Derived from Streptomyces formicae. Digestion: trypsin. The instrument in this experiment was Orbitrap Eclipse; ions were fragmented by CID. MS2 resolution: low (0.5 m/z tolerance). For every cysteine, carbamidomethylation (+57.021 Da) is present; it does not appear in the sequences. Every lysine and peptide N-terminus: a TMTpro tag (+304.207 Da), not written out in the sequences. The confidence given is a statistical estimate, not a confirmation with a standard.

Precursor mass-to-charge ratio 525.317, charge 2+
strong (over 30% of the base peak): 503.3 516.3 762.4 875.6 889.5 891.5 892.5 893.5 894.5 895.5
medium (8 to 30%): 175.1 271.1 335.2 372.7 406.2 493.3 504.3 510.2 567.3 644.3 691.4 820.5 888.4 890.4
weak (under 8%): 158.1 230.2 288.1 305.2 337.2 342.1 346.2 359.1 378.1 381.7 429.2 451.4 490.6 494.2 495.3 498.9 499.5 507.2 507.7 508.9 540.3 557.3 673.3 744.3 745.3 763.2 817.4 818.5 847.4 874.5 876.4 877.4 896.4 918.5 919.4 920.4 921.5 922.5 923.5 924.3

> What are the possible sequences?
1. TSPTALR, high, 99%

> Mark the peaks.
175.1 y1 | 288.1 y2 | 359.1 y3 | 557.3 y5 | 644.3 y6 | 406.2 b1 | 493.3 b2 | 691.4 b4 | 762.4 b5 | 875.6 b6 | 158.1 y1-NH3 | 271.1 y2-NH3 | 342.1 y3-NH3 | 673.3 b4-H2O | 744.3 b5-H2O | 516.3 p-H2O^2 | 494.2 b2 M+1 | 876.4 b6 M+1